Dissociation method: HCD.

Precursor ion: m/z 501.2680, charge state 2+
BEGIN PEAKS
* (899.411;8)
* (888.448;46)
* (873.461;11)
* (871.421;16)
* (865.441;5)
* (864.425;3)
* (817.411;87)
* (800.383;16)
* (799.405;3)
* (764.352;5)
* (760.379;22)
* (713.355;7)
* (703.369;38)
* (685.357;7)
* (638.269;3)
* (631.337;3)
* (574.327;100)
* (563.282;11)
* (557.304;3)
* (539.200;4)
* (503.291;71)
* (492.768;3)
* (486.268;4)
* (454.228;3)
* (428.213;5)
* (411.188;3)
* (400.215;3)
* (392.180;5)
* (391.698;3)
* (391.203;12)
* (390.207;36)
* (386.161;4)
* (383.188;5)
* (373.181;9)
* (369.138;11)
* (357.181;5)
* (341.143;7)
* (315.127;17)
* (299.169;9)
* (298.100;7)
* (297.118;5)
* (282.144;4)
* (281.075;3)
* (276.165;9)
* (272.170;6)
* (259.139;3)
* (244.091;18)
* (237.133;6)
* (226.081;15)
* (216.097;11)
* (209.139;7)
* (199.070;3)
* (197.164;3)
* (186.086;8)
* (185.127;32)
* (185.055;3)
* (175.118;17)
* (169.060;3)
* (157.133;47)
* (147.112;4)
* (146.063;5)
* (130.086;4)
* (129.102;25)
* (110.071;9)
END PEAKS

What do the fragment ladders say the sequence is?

A neutral mass of 1000.521 Da follows from the precursor at m/z 501.2680 with charge 2+.

y fragments, read from the C-terminus, starting with one water and one proton (19.018):
y1 175.118: +156.100 = R
y2 276.165: +101.047 = T
y3 390.207: +114.042 = N
y4 503.291: +113.084 = L/I
y5 574.327: +71.036 = A
y6 703.369: +129.042 = E
y7 817.411: +114.042 = N
y8 888.448: +71.037 = A
MH+ minus the last y ion: 113.08 = L/I

We read the b series from the N-terminus, starting from a proton (1.007):
b2 185.127: +184.120 = a mass that would fit A + L/I
b3 299.169: +114.042 = N
b4 428.213: +129.044 = E

The matched sequence, IANEAINTR, has a theoretical mass of 1000.530 Da. Note that the steps do not separate L from I.

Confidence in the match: near certain
Peak identities: 175.118 [y(1)], 276.165 [y(2)], 390.207 [y(3)], 503.291 [y(4)], 574.327 [y(5)], 703.369 [y(6)], 817.411 [y(7)], 888.448 [y(8)], 185.127 [b(2)], 299.169 [b(3)], 428.213 [b(4)], 259.139 [y(2)-NH3], 373.181 [y(3)-NH3], 486.268 [y(4)-NH3], 557.304 [y(5)-NH3], 685.357 [y(6)-H2O], 799.405 [y(7)-H2O], 800.383 [y(7)-NH3], 871.421 [y(8)-NH3], 282.144 [b(3)-NH3], 411.188 [b(4)-NH3], 157.133 [a(2)], 400.215 [a(4)], 186.086 [internal-AN], 216.097 [internal-NT], 226.081 [internal-NE-H2O], 244.091 [internal-NE], 297.118 [internal-ANE-H2O], 315.127 [internal-ANE]